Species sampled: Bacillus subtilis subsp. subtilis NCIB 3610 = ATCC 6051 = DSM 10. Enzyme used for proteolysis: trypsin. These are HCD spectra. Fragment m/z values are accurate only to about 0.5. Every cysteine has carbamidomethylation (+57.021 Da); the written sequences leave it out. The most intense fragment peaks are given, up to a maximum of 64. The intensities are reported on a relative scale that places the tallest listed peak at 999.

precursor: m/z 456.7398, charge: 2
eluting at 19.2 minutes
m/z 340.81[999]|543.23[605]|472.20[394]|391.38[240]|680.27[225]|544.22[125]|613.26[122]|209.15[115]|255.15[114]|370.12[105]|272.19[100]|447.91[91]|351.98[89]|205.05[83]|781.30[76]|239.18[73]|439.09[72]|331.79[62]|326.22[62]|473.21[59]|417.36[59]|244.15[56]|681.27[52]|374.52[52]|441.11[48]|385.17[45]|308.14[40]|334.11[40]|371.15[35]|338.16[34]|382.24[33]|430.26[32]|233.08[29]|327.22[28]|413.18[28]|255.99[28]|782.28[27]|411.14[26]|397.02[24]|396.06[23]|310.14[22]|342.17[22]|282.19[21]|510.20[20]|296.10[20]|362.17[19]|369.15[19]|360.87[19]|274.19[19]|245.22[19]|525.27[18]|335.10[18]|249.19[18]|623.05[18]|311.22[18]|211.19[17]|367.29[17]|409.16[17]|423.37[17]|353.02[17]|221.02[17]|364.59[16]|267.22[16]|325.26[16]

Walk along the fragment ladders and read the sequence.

The uncharged mass of the precursor at m/z 456.7398 (2+) is 911.465 Da.

Here is the y series, read from the C-terminus and starting from water plus a proton (19.018):
y2 272.19: +253.17 = a gap that fits P + R (order open)
y3 385.17: +112.98 = L/I
y4 472.20: +87.03 = S
y5 543.23: +71.03 = A
y6 680.27: +137.04 = H
y7 781.30: +101.03 = T
Delta (MH+ - last y): 131.17 = M

b ladder, starting at 1.007 for a proton, read from the N-terminus:
b2 233.08: +232.07 = a gap that fits M + T (order open)
b3 370.12: +137.04 = H
b4 441.11: +70.99 = A

So far the sequence reads MTHASL{253.17}, with masses in place of the unread parts. Leu and Ile weigh the same, so both are written L.

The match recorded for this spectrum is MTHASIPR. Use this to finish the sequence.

- PR: calculated 253.154, observed 253.17
Peptide mass: 911.465 Da (calculated).

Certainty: 99%
Identified fragments:
272.19 y(2)
385.17 y(3)
472.20 y(4)
543.23 y(5)
680.27 y(6)
340.81 y(6)^2
781.30 y(7)
391.38 y(7)^2
233.08 b(2)
370.12 b(3)
441.11 b(4)
255.15 y(2)-NH3
351.98 b(3)-H2O
510.20 b(5)-H2O
205.05 a(2)
342.17 a(3)
613.26 a(6)
447.91 precursor-H2O^2
353.02 b(3)-H2O M+1
371.15 b(3) M+1
473.21 y(4) M+1
544.22 y(5) M+1
681.27 y(6) M+1
782.28 y(7) M+1